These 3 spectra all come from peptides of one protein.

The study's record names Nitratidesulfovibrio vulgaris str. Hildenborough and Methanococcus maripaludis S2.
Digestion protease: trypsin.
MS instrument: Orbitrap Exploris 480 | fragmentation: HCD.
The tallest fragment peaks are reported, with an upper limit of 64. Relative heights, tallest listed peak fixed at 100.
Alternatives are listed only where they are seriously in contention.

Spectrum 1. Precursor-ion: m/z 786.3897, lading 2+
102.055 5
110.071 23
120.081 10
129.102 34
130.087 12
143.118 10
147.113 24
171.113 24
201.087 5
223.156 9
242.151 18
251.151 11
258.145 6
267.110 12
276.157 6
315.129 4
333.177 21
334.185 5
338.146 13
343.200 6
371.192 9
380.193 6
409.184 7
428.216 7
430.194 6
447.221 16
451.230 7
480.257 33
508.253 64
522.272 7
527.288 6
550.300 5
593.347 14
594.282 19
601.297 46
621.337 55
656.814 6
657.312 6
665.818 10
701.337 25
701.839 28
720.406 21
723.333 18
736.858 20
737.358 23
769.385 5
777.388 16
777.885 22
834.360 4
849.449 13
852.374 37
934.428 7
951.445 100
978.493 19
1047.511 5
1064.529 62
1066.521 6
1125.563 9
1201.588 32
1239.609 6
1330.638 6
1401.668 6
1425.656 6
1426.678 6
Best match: VAAEHIVEEFNGEK
How sure: high
Other candidates: none close
Fragment matches:
m/z 102.055: Imm-E
m/z 110.071: Imm-H
m/z 120.081: Imm-F
m/z 129.102: y(1)-H2O+
m/z 130.087: y(1)-NH3+
m/z 143.118: a(2)+
m/z 147.113: y(1)+
m/z 171.113: b(2)+
m/z 201.087: int(AE)
m/z 223.156: int(HI-CO)
m/z 242.151: b(3)+
m/z 251.151: int(HI)
m/z 258.145: y(2)-H2O+
m/z 267.110: int(EH)
m/z 276.157: y(2)+
m/z 333.177: y(3)+
m/z 338.146: int(AEH)
m/z 343.200: a(4)+
m/z 371.192: b(4)+
m/z 380.193: int(EHI)
m/z 409.184: int(AAEH)
m/z 430.194: y(4)-NH3+
m/z 447.221: y(4)+
m/z 451.230: int(AEHI)
m/z 480.257: a(5)+
m/z 508.253: b(5)+
m/z 593.347: a(6)+
m/z 601.297: y(10)++
m/z 621.337: b(6)+
m/z 656.814: y(11)-H2O++
m/z 657.312: y(11)-NH3++
m/z 665.818: y(11)++
m/z 701.337: y(12)++
m/z 701.839: y(12)++ 13C
m/z 720.406: b(7)+
m/z 723.333: y(6)+
m/z 736.858: y(13)++
m/z 737.358: y(13)++ 13C
m/z 777.388: p-H2O++
m/z 777.885: p-NH3++
m/z 834.360: y(7)-H2O+
m/z 849.449: b(8)+
m/z 852.374: y(7)+
m/z 951.445: y(8)+
m/z 978.493: b(9)+
m/z 1047.511: y(9)-NH3+
m/z 1064.529: y(9)+
m/z 1125.563: b(10)+
m/z 1201.588: y(10)+
m/z 1239.609: b(11)+
m/z 1330.638: y(11)+
m/z 1401.668: y(12)+
m/z 1425.656: b(13)+

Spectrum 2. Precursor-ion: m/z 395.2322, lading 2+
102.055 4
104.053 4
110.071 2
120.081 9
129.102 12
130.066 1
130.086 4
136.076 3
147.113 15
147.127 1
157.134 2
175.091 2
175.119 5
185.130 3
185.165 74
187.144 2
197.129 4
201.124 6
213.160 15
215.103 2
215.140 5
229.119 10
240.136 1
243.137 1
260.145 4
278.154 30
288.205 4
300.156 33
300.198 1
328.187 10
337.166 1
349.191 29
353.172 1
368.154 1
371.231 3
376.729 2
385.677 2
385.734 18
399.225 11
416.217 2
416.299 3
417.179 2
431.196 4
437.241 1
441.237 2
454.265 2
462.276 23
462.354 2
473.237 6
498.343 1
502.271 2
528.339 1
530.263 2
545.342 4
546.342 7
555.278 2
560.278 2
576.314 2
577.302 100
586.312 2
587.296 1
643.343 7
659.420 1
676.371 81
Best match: IVDIAMK
How sure: high
Other candidates: none close
Fragment matches:
m/z 104.053: Imm-M
m/z 129.102: y(1)-H2O+
m/z 130.086: y(1)-NH3+
m/z 147.113: y(1)+
m/z 157.134: int(IA-CO)
m/z 185.130: int(IA)
m/z 185.165: a(2)+
m/z 201.124: int(DI-CO)
m/z 213.160: b(2)+
m/z 215.103: int(VD)
m/z 229.119: int(DI)
m/z 260.145: y(2)-H2O+
m/z 278.154: y(2)+
m/z 300.156: int(DIA)
m/z 328.187: b(3)+
m/z 349.191: y(3)+
m/z 399.225: int(VDIA)
m/z 431.196: int(DIAM)
m/z 462.276: y(4)+
m/z 560.278: y(5)-NH3+
m/z 577.302: y(5)+
m/z 676.371: y(6)+

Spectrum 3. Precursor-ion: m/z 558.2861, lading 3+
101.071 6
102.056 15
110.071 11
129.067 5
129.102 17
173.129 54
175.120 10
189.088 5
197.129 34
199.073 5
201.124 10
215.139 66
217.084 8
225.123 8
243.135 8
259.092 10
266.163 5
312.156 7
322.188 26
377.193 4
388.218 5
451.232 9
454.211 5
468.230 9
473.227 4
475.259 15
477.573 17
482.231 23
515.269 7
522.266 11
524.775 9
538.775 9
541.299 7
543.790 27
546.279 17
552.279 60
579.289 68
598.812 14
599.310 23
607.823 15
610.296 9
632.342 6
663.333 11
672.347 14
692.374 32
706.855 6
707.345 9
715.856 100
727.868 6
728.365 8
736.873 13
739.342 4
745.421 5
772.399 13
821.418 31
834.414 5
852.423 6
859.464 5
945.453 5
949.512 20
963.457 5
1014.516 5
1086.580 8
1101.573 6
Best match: ELSEQHKELGAEFR
How sure: high
Other candidates: none close
Fragment matches:
m/z 101.071: Imm-Q
m/z 102.056: a(1)+
m/z 110.071: Imm-H
m/z 129.067: int(GA)
m/z 173.129: int(LS-CO)
m/z 175.120: y(1)+
m/z 189.088: int(SE-CO)
m/z 199.073: int(SE-H2O)
m/z 201.124: int(LS)
m/z 215.139: a(2)+
m/z 217.084: int(SE)
m/z 225.123: b(2)-H2O+
m/z 243.135: b(2)+
m/z 266.163: int(HK)
m/z 312.156: b(3)-H2O+
m/z 322.188: y(2)+
m/z 451.232: y(3)+
m/z 475.259: y(8)++
m/z 477.573: y(12)+++
m/z 482.231: b(8)-H2O++
m/z 515.269: y(13)+++
m/z 522.266: y(4)+
m/z 538.775: b(9)-H2O++
m/z 543.790: y(9)++
m/z 552.279: p-H2O+++
m/z 579.289: y(5)+
m/z 598.812: y(10)-H2O++
m/z 599.310: y(10)-NH3++
m/z 607.823: y(10)++
m/z 663.333: y(11)-H2O++
m/z 672.347: y(11)++
m/z 692.374: y(6)+
m/z 706.855: y(12)-H2O++
m/z 707.345: y(12)-NH3++
m/z 715.856: y(12)++
m/z 772.399: y(13)++
m/z 821.418: y(7)+
m/z 834.414: b(7)-H2O+
m/z 852.423: b(7)+
m/z 949.512: y(8)+
m/z 963.457: b(8)-H2O+
m/z 1086.580: y(9)+

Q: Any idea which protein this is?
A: Proteasome assembly chaperone family protein (MMP1611, Q6LWU3, Methanococcus maripaludis).

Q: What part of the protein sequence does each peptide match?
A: VAAEHIVEEFNGEK (33-46), IVDIAMK (105-111), ELSEQHKELGAEFR (142-155).

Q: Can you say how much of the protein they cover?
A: Coverage: 35 of 250 residues, 14%.